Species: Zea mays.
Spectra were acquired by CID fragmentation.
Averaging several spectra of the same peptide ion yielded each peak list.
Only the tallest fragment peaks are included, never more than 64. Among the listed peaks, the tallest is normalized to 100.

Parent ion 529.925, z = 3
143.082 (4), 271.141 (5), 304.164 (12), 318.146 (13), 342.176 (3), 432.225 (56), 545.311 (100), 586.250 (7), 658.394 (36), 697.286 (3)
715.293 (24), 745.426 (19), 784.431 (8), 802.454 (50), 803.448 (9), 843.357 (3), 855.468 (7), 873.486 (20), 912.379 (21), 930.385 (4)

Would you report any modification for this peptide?
None.

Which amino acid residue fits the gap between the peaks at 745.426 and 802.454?
The observed gap, 57.028, agrees with the residue mass of glycine (G), 57.021.

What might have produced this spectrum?
1. AAQADEEAGSLLQER (confidence 99%)

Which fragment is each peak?
- y4, 545.311
- y3, 432.225
- y7, 802.454
- y5, 658.394
- b7, 715.293
- b10-H2O, 912.379
- y8, 873.486
- y6, 745.426
- y2, 304.164
- y7 M+1, 803.448
- y7-H2O, 784.431
- y8-H2O, 855.468
- b6, 586.250
- b3, 271.141
- b10, 930.385
- b2, 143.082
- b9, 843.357
- b4, 342.176
- b7-H2O, 697.286